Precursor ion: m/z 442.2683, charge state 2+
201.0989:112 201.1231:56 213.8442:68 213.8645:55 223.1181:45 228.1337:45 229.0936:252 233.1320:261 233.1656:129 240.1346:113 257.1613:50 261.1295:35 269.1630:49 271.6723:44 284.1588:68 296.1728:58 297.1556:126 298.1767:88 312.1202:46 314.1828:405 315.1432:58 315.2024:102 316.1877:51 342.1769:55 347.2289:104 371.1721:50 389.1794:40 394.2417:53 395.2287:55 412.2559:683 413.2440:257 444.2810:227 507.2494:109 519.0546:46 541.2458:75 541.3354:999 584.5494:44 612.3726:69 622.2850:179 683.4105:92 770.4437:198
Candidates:
* LSAK(lac)PPAK - leaning, 75%
Identified fragments:
315.2024	y3
412.2559	y4
612.3726	y5
683.4105	y6
770.4437	y7
201.1231	b2
298.1767	y3-NH3
395.2287	y4-NH3

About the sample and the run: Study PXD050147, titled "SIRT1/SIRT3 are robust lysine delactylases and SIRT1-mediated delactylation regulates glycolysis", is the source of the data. The sample derives from Homo sapiens. HepG2 cell lysates were digested in solution with trypsin. Peptides were enriched with pan anti-Kla or pan anti-Kac antibody beads in NETN buffer, eluted with 0.1% TFA, and analysed label-free on a Q Exactive HF. The proteins had been digested by trypsin. Acquisition details: instrument Q Exactive HF, fragmentation HCD.